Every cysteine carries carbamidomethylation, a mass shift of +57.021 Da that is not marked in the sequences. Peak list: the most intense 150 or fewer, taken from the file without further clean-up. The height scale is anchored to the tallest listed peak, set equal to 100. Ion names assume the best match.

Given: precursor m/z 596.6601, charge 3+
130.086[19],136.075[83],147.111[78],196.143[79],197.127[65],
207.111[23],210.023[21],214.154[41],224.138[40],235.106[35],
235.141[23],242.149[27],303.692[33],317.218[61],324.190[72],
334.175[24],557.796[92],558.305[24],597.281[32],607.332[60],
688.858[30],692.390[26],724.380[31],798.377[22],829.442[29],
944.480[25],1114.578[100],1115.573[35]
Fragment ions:
m/z 147.111: y1 +K
m/z 317.218: y3 +GL
m/z 692.390: y6 +FLD
m/z 829.442: y7 +H
m/z 944.480: y8 +D
m/z 1114.578: y10 +GL
m/z 557.796: y10²⁺
m/z 607.332: y11²⁺ +V
m/z 688.858: y12²⁺ +Y
m/z 724.380: y13²⁺ +A
m/z 242.149: b2 +QL
m/z 130.086: y1-NH3
m/z 224.138: b2-H2O
m/z 324.190: b3-NH3
m/z 214.154: a2
m/z 207.111: int. AY-CO
m/z 235.106: int. AY
m/z 334.175: int. VAY
m/z 136.075: immonium Y
m/z 1115.573: y10 M+1
Candidate: QLVAYVGLDHFLDGLK (confident, 99%)
PTMs: none
Calculated monoisotopic mass: 1786.9618 Da
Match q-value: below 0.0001
Protein's organism: Amycolatopsis mediterranei
Neutral mass: 1786.958 Da
Order not shown by the fragments: Q1-L2, G7-L8, F11-D13, G14-L15

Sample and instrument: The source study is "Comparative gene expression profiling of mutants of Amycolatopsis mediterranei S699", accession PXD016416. Derived from Amycolatopsis mediterranei S699. Sample conditions: material: cells. The peptides come from proteins digested with trypsin. Spectra were acquired on Q Exactive.